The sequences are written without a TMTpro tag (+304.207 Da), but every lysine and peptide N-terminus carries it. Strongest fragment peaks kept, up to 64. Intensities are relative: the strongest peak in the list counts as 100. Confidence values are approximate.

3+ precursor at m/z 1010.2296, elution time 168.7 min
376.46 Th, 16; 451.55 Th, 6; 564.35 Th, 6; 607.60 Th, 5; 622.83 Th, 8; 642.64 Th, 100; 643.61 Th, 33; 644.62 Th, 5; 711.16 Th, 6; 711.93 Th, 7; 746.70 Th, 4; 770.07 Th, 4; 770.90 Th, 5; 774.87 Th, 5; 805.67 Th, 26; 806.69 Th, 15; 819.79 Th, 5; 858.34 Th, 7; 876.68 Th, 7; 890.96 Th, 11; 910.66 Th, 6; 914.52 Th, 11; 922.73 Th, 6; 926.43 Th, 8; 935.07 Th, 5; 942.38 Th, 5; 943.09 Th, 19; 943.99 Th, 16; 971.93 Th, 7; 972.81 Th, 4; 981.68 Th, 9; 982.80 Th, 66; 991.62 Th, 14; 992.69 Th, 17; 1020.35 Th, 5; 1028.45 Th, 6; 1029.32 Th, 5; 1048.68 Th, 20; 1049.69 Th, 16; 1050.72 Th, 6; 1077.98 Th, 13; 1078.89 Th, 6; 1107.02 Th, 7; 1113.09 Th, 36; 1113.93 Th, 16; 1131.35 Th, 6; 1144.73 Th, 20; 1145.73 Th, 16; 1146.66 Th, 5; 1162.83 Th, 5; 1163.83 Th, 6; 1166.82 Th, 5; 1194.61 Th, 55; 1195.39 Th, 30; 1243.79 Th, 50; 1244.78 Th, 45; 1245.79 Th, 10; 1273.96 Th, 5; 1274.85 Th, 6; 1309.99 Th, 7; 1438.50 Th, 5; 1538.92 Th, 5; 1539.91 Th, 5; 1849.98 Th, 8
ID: APPGFLGSLVPVVVETLGDAYPELQR
Est. probability: 90%
Close rivals: none
Modified residues: only the fixed ones
Chemical formula: C134[13C]7H223N31[15N]2O40
Monoisotopic mass: 3027.6606 Da
Matched intensity: 54%
Protein match: Alanine--tRNA ligase, mitochondrial (AARS2, Q5JTZ9)
Location: 367-392
Residues whose order the peaks leave open: P2-L9, P11-V13, E15-L17, P22-R26
Peak assignments: [(642.64, "y5"), (1194.61, "b21++"), (1243.79, "b10"), (1244.78, "b10 isotope"), (1113.09, "b20++"), (643.61, "y5 isotope"), (805.67, "y6"), (1048.68, "y9"), (1144.73, "b9 or y10-NH3"), (943.09, "y17++"), (1049.69, "y9 isotope"), (376.46, "b1"), (806.69, "y6 isotope"), (991.62, "y8"), (876.68, "y7"), (819.79, "b14++"), (1539.91, "b13 isotope"), (1538.92, "b13"), (770.07, "b13++")]

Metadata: The sample was obtained from Homo sapiens. Sample conditions: strain: HEK293T; material: cultured cells; extract: AHA-labelled newly synthesized proteins, streptavidin enrichment. The peptides come from proteins digested with trypsin. The peptide ions were fragmented by CID; the mass spectrometer was Orbitrap Fusion Lumos. Fragments were measured at unit resolution, so match them within 0.5 m/z.